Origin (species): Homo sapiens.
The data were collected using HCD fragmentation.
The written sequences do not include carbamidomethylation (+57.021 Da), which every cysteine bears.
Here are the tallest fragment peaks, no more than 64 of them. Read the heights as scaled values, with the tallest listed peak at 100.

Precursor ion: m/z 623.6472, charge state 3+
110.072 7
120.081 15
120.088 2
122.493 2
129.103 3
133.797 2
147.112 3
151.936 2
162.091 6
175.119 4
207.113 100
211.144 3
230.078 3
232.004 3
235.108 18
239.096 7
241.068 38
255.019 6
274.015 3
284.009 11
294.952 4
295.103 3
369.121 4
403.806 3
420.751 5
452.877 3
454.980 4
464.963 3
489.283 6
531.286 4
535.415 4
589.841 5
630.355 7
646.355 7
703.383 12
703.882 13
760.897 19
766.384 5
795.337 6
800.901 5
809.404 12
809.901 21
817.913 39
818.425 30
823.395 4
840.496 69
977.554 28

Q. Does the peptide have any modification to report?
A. Modifications to report: none.

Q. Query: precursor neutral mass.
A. By the relation M = (m/z − 1.00728) × 3, M is 1867.920 Da.

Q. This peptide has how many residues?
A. Residue count: 16.

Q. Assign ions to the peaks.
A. imm H (110.072), imm F (120.081), y1 (175.119), a2 (207.113), internal-PL (211.144), internal-ND (230.078), b2 (235.108), y7^2+ (420.751), y8^2+ (489.283), y4 (531.286), y5 (630.355), y11^2+ (646.355), y12^2+ (703.383), y12^2+ isotope (703.882), y13^2+ (760.897), y14-NH3^2+ (809.404), y14-NH3^2+ isotope (809.901), y14^2+ (817.913), y7 (840.496), y8 (977.554)

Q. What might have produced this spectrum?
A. SFNDNNSIHPLVEVQR
Confidence: high, 99%